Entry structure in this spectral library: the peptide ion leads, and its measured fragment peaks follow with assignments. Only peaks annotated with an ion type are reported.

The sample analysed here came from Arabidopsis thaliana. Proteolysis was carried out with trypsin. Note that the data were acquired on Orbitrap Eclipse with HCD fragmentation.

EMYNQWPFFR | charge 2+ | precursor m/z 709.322
#1 136.08 35 [Y immonium]
#2 175.12 29 [y1]
#3 233.10 26 [a2]
#4 261.09 16 [b2]
#5 278.11 12 [internal-YN]
#6 566.31 100 [y4]
#7 752.39 42 [y5]
#8 880.44 14 [y6]
#9 994.50 36 [y7]
#10 1157.55 14 [y8]
Certainty: almost certain

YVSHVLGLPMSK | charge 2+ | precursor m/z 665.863
#1 110.07 24 [H immonium]
#2 129.10 25 [y1-H2O]
#3 136.07 43 [Y immonium]
#4 147.11 18 [y1]
#5 234.14 57 [y2]
#6 235.14 60 [a2]
#7 324.17 25 [internal-VSH]
#8 459.23 21 [a4]
#9 462.24 100 [y4]
#10 487.23 29 [b4]
#11 491.28 22 [y9²⁺]
#12 534.80 30 [y10²⁺]
#13 586.30 22 [b5]
#14 632.35 39 [y6]
#15 745.43 54 [y7]
#16 844.49 37 [y8]
#17 869.49 40 [b8]
#18 1068.59 28 [y10]
Certainty: almost certain